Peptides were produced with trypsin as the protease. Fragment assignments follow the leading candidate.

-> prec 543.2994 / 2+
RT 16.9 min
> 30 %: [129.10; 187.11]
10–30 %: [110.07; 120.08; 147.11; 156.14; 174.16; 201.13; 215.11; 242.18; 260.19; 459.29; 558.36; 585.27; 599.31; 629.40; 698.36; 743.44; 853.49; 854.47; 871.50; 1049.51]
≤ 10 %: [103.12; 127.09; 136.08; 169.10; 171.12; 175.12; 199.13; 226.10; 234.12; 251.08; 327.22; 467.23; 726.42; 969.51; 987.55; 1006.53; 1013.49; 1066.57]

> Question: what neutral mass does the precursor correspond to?
1084.584 Da, obtained as 2 × (m/z − 1.00728).

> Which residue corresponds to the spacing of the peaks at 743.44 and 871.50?
gap=128.06; residue=glutamine (Q); residue mass=128.06

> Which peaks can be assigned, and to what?
147.11 -> y(1) +K, 459.29 -> y(4) +AQI, 558.36 -> y(5) +V, 629.40 -> y(6) +A, 743.44 -> y(7) +N, 871.50 -> y(8) +Q, 698.36 -> b(7), 129.10 -> y(1)-H2O, 726.42 -> y(7)-NH3, 854.47 -> y(8)-NH3, 187.11 -> a(2)

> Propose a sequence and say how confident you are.
DVQNAVAQIK
Certainty: 0.99
Alternative assignments: none found

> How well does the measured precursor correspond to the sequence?
The theoretical m/z is 543.3011, which gives an error of -3.2 ppm.

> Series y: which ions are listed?
y1, y4, y5, y6, y7 and y8.